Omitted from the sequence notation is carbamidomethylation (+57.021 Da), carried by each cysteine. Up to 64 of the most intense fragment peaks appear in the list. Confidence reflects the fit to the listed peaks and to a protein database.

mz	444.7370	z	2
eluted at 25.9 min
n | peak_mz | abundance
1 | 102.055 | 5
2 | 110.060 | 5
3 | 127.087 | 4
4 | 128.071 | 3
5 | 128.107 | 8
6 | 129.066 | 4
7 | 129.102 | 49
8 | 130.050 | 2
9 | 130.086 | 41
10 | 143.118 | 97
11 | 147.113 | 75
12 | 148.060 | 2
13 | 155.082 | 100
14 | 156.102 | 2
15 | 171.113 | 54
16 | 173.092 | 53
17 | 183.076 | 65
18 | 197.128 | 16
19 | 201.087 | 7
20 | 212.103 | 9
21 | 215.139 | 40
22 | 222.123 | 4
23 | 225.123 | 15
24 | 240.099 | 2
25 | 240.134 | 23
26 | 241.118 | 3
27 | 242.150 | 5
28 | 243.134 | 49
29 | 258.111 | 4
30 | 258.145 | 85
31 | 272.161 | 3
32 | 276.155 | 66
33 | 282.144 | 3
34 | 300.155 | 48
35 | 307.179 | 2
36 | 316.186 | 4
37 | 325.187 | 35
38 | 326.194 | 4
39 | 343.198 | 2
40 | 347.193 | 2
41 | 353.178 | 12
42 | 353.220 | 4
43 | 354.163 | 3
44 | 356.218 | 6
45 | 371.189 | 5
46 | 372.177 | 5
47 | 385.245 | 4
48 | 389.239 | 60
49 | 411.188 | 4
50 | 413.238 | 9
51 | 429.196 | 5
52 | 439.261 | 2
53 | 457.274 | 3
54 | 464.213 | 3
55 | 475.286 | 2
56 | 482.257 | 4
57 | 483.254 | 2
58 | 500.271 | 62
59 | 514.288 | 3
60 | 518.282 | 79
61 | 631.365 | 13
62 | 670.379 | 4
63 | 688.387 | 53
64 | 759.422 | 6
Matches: {"EAGLELEK": "99%"}
Modifications: none
Chemical formula: C38H65N9O15
Monoisotopic mass: 887.4600 Da
Precursor mass error: -0.6 ppm
Intensity explained: 81%
Measured neutral mass: 887.459 Da
Stretches of unproven order: none
Explained peaks:
  147.11 y1
  276.16 y2
  389.24 y3
  518.28 y4
  631.37 y5
  316.19 y5(2+)
  688.39 y6
  759.42 y7
  201.09 b2
  258.11 b3
  371.19 b4
  129.10 y1-H2O
  130.09 y1-NH3
  258.15 y2-H2O
  500.27 y4-H2O
  307.18 y5-H2O(2+)
  670.38 y6-H2O
  183.08 b2-H2O
  240.10 b3-H2O
  353.18 b4-H2O
  102.06 a1
  173.09 a2
  343.20 a4
  129.07 internal AG
  143.12 internal GL-CO
  171.11 internal GL
  215.14 internal LE-CO
  225.12 internal LE-H2O
  242.15 internal AGL
  243.13 internal LE
  282.14 internal GLE-H2O
  300.16 internal GLE
  354.16 internal ELE-H2O
  356.22 internal LEL
  372.18 internal ELE
  413.24 internal GLEL

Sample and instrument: Sample details: run type: standard. The peptide ions were fragmented by HCD. Material: synthetic peptides.